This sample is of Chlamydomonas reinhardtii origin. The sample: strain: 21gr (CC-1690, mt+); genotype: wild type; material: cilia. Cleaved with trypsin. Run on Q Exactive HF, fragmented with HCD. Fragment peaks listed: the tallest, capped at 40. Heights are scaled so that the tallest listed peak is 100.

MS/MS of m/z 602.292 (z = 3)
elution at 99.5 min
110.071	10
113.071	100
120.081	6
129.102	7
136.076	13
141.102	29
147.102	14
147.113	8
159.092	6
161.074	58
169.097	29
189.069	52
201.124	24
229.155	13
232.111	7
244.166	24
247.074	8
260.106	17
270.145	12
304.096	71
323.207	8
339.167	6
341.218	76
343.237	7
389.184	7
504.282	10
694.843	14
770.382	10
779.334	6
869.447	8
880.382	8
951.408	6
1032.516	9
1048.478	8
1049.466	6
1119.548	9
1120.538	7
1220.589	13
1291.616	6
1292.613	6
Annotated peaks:
ion	m/z
y1	147.113
y2	244.166
y3	341.218
y4	504.282
y6	770.382
y7	869.447
y8	1032.516
y9	1119.548
y10	1220.589
y12(2+)	694.843
b2	189.069
b3	304.096
y1-H2O	129.102
y3-H2O	323.207
a2	161.074
int(PA-CO)	141.102
int(PA)	169.097
int(MD)	247.074
int(PAT)	270.145
Imm-H	110.071
Imm-Y	136.076
Hits:
1) GMDLPATSYVEHYPPK (almost certain, 99%)
Chemical formula: C82H121N19O25S
Share of listed intensity explained: 65%
Bond coverage: 12 of 15
Source protein: Uncharacterized protein (CHLRE_12g545850v5, A8IY81)
Residues: 67-82
Organism: Chlamydomonas reinhardtii
Neutral mass: 1803.854 Da
Order not shown by the fragments: G1-M2, P5-A6, E11-H12